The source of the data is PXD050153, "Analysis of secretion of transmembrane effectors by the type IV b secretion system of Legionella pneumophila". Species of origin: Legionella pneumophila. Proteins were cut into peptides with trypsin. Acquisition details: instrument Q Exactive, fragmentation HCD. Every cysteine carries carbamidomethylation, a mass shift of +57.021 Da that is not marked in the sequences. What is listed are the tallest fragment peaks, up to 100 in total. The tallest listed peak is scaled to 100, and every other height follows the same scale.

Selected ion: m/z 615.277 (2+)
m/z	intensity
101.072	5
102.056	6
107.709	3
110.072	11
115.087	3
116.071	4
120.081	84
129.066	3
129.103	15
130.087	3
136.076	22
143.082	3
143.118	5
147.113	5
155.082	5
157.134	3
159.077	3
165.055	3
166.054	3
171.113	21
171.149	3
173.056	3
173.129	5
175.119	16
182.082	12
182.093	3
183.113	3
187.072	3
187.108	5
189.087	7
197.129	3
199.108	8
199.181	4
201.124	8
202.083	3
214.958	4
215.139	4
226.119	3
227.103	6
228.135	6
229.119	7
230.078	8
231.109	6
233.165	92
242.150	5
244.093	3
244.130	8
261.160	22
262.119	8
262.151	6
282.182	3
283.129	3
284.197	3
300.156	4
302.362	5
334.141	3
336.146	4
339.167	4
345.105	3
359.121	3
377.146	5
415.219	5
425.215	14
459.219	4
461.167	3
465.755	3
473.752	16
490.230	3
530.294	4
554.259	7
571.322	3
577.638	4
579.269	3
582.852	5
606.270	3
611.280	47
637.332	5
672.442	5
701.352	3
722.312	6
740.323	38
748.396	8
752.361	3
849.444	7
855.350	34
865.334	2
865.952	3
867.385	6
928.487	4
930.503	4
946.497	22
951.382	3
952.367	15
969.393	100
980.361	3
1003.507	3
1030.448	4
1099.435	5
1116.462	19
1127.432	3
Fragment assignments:
175.119 y1
262.151 y2
425.215 y3
554.259 y4
611.280 y5
740.323 y6
855.350 y7
969.393 y8
1116.462 y9
261.160 b2
490.230 b4
722.312 y6-H2O
952.367 y8-NH3
1099.435 y9-NH3
951.382 b8-NH3
233.165 a2
606.270 precursor-H2O++
159.077 internal EG-CO
187.072 internal EG
202.083 internal ND-CO
230.078 internal ND
262.119 internal FN
359.121 internal NDE
377.146 internal FND
102.056 imm. E
120.081 imm. F
136.076 imm. Y
Proposed peptide: LFNDEGEYSR
Conf.: 0.99
Chemical formula: C53H76N14O20; Monoisotopic mass: 1228.5360 Da; Matched intensity: 60%; Cleavages seen: 9 of 9; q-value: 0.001